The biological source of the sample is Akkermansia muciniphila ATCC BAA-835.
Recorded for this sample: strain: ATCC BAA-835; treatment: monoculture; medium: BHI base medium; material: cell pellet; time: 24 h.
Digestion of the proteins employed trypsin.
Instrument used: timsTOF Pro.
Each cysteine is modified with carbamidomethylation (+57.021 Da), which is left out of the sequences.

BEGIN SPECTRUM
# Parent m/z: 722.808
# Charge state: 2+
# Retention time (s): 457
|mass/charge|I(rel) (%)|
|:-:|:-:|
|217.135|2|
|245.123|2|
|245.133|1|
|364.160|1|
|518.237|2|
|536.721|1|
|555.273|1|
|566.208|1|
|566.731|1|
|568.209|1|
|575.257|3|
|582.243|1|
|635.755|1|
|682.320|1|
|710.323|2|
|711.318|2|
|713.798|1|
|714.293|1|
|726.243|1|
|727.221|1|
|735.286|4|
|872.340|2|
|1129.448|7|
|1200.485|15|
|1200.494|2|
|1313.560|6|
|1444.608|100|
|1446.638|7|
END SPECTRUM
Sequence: MIAGAEHCGPGGCK
Confidence in the match: very strong
Elemental formula: C57H93N19O19S3
Theoretical neutral mass: 1443.6057 Da
Intensity explained: 87%
Backbone bonds with an ion: 9 of 13
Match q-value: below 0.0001
Protein match: ABC transporter related (Amuc_0408, B2UND4)
Protein positions: 1-14
Neutral mass: 1443.601 Da
Residues whose order the peaks leave open: A5-E6, P10-G11, G12-K14
Ion assignments: {"a2": 217.135, "b2": 245.133, "y3": 364.160, "y5": 518.237, "y10++": 536.721, "y6": 575.257, "b7": 710.323, "p-H2O++": 713.798, "p-NH3++": 714.293, "y7": 735.286, "y8": 872.340, "y11": 1129.448, "y12": 1200.485, "y13": 1313.560, "p": 1444.608}